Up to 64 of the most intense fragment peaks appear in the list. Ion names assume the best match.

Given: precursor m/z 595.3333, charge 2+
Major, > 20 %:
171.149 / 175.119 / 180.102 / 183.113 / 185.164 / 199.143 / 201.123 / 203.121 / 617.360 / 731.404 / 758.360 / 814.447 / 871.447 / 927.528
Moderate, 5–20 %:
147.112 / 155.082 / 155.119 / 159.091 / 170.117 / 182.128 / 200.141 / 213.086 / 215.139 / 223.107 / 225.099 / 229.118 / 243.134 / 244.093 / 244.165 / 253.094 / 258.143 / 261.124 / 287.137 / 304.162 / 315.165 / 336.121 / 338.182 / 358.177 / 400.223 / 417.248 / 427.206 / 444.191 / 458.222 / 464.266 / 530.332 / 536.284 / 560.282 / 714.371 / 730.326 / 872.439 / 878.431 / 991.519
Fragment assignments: 171.149 = a2, 175.119 = y1, 199.143 = b2, 287.137 = y2-NH3, 304.162 = y2, 315.165 = int(NSI), 400.223 = y3-NH3, 417.248 = y3, 530.332 = y4, 617.360 = y5, 714.371 = y6-NH3, 731.404 = y6, 878.431 = y7, 927.528 = y8-CH4SO, 991.519 = y8
Proposed peptide: VVIM(ox)NSILER 99%
Mods: oxidation on M4 | Elemental formula: C51H92N14O16S | Theoretical neutral mass: 1188.6536 Da | Backbone bonds with an ion: 8 of 9 | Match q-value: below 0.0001 | Protein's organism: Homo sapiens | Stretches of unproven order: none

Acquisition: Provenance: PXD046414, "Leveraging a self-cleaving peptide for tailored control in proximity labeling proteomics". The origin of the sample is Homo sapiens. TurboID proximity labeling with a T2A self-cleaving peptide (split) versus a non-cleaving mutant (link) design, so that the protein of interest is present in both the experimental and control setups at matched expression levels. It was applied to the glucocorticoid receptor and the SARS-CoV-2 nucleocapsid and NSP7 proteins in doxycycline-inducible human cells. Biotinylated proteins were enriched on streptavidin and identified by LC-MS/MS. Conditions of this sample: material: cells; extract: streptavidin pull-down of biotinylated proteins. enzyme=trypsin. Measurements were performed with Q Exactive HF as the instrument. Where isotope peaks gave a fragment's charge, it was converted to its singly charged m/z.